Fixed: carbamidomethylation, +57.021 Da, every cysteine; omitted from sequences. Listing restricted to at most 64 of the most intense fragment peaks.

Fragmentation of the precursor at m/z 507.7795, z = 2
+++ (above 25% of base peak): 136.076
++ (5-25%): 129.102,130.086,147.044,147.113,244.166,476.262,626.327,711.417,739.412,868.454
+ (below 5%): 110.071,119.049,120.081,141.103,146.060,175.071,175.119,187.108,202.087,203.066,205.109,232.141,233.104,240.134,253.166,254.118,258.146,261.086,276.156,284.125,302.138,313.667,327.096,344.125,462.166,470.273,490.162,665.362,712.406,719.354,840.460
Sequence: [Delta:H(2)C(2)]-IRDTNIEK [more likely than not, 80%]; none of these [less likely, 20%]
Measured neutral mass: 1013.544 Da
Fragment assignments: y1 = 147.11, y2 = 276.16, y6 = 719.35, b5 = 626.33, b5²⁺ = 313.67, b6 = 739.41, b7 = 868.45, y1-H2O = 129.10, y1-NH3 = 130.09, y2-H2O = 258.15, a6 = 711.42, a7 = 840.46

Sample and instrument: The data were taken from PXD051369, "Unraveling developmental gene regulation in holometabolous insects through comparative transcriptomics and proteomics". organism=Bombyx mori. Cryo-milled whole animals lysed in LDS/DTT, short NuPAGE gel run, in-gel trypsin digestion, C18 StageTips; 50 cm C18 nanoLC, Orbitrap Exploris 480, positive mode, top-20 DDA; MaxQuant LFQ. Sample details: material: whole animal; time: egg, freshly laid (white); stage: egg. The proteins were cleaved with trypsin. Instrument: Orbitrap Exploris 480; fragmentation: HCD.